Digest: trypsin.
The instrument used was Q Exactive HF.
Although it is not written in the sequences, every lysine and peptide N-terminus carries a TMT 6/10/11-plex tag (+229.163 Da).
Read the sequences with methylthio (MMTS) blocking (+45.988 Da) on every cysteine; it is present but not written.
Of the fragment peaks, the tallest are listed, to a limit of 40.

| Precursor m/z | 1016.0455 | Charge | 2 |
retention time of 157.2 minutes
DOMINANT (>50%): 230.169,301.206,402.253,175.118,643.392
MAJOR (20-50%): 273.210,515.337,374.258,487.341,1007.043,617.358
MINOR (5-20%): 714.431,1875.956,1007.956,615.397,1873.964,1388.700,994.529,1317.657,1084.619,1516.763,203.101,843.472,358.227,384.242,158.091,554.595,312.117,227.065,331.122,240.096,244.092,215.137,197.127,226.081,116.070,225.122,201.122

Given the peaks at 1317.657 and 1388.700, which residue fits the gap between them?
The residue mass of alanine (A) is 71.037, which matches the gap of 71.043.

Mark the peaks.
y_1 +R: 175.12
y_5: 617.36
y_11: 1317.66
y_12 +A: 1388.70
y_13 +Q: 1516.76
b_1 +A: 301.21
b_2 +T: 402.25
b_3 +L: 515.34
b_4 +Q: 643.39
b_5 +A: 714.43
b_6 +E: 843.47
b_8 +QL: 1084.62
y_1-NH3: 158.09
b_2-H2O: 384.24
a_1: 273.21
a_2: 374.26
a_3: 487.34
a_4: 615.40
precursor-H2O++: 1007.04
int(TL-H2O): 197.13
int(LS): 201.12
int(TL): 215.14
int(NE-H2O): 226.08
int(NE): 244.09
int(SNE): 331.12
whole tag: 230.17

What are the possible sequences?
ATLQAEQLSNELVTER
Probability: 99%

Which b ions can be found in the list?
b1, b2, b3, b4, b5, b6 and b8.

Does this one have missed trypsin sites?
Zero missed sites.